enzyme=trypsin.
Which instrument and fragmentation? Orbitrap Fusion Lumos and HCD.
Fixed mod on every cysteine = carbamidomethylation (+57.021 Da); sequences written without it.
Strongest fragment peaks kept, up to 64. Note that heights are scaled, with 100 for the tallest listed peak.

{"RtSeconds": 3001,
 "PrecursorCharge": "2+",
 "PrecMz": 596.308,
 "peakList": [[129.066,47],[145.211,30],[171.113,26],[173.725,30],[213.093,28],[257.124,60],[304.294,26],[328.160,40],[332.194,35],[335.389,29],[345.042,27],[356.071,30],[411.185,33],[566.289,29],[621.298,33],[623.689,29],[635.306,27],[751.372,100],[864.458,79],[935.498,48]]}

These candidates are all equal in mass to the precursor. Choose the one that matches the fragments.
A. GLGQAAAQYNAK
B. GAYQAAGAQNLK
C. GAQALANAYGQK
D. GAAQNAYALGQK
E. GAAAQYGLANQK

Best fit: C
Matching b and y ions: 2 for A, 1 for B, 8 for C, 4 for D and 1 for E.

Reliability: 99%
Fragment annotation:
- 751.372: y7
- 864.458: y8
- 257.124: b3
- 935.498: y9
- 129.066: b2
- 328.160: b4
- 332.194: y3
- 566.289: y5